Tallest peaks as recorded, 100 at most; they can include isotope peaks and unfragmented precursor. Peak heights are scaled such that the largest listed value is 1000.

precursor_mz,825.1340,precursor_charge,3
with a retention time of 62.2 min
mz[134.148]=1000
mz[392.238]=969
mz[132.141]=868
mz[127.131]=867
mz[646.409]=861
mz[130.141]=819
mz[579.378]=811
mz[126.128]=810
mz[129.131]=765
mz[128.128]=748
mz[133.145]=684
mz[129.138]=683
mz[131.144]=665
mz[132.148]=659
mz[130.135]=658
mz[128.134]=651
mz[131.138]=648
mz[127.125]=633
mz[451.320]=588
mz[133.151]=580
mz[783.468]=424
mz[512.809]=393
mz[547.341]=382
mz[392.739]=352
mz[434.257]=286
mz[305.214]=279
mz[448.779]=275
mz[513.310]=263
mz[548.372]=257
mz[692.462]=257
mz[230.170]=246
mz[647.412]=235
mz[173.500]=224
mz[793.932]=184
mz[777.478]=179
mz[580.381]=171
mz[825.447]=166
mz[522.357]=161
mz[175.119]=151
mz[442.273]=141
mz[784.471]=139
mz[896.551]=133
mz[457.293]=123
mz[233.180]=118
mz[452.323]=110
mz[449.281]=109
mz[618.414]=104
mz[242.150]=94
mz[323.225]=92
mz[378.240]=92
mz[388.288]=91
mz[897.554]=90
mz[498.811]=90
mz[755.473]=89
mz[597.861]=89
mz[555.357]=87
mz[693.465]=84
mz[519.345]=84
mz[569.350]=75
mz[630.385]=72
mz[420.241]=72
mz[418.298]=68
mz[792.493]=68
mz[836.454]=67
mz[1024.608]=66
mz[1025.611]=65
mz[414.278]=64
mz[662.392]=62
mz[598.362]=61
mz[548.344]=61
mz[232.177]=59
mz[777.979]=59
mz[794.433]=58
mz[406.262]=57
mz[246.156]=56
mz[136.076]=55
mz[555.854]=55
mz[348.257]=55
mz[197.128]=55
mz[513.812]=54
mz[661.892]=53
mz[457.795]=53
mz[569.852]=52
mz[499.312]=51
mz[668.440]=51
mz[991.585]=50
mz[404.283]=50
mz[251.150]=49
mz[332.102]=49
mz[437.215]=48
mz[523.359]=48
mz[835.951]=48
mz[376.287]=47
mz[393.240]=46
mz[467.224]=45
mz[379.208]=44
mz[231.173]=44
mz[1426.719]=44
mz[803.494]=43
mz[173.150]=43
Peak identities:
m/z 134.148: reporter
m/z 392.238: b4 2+
m/z 132.141: reporter
m/z 127.131: reporter
m/z 646.409: b3
m/z 130.141: reporter
m/z 579.378: y3
m/z 126.128: reporter
m/z 129.131: reporter
m/z 128.128: reporter
m/z 133.145: reporter
m/z 129.138: reporter
m/z 131.144: reporter
m/z 132.148: reporter
m/z 130.135: reporter
m/z 128.134: reporter
m/z 131.138: reporter
m/z 127.125: reporter
m/z 451.320: y1
m/z 133.151: reporter
m/z 783.468: b4
m/z 512.809: b6 2+
m/z 547.341: b2
m/z 392.739: b4 2+ 13C
m/z 434.257: b1
m/z 305.214: whole tag
m/z 448.779: b5 2+
m/z 513.310: b6 2+ 13C
m/z 692.462: y4
m/z 647.412: b3 13C
m/z 580.381: y3 13C
m/z 522.357: y2
m/z 784.471: b4 13C
m/z 896.551: b5
m/z 452.323: y1 13C
m/z 449.281: b5 2+ 13C
m/z 618.414: a3
m/z 242.150: internal IQ
m/z 897.554: b5 13C
m/z 755.473: a4
m/z 597.861: b8 2+
m/z 693.465: y4 13C
m/z 519.345: a2
m/z 569.350: b7 2+
m/z 1024.608: b6
m/z 1025.611: b6 13C
m/z 662.392: b9 2+ 13C
m/z 598.362: b8 2+ 13C
m/z 548.344: b2 13C
m/z 406.262: a1
m/z 513.812: b6 2+ 13C2
m/z 661.892: b9 2+
m/z 569.852: b7 2+ 13C
m/z 991.585: y7
m/z 251.150: internal HI
m/z 332.102: internal C(+57.02)GN
m/z 523.359: y2 13C
m/z 393.240: b4 2+ 13C2
m/z 379.208: internal HIQ
m/z 803.494: y5-NH3
Proposed sequence: (+304.21)-EIVHIQIGQC(+57.02)GNQIGAK(+304.21)
Probability correct: 99%
Modifications: a TMTpro tag on the N-terminus, carbamidomethylation on C10 and a TMTpro tag on K17
Precursor error: +1.4 ppm
Bond coverage: 14 of 16
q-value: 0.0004
From protein: Tubulin beta chain (Tubb1, A6KL34)
Taxon: Rattus norvegicus
Observed mass: 2472.380 Da

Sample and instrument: Taxonomy: Rattus norvegicus. The peptides result from digestion with trypsin. Recorded with HCD fragmentation (instrument: Orbitrap Fusion).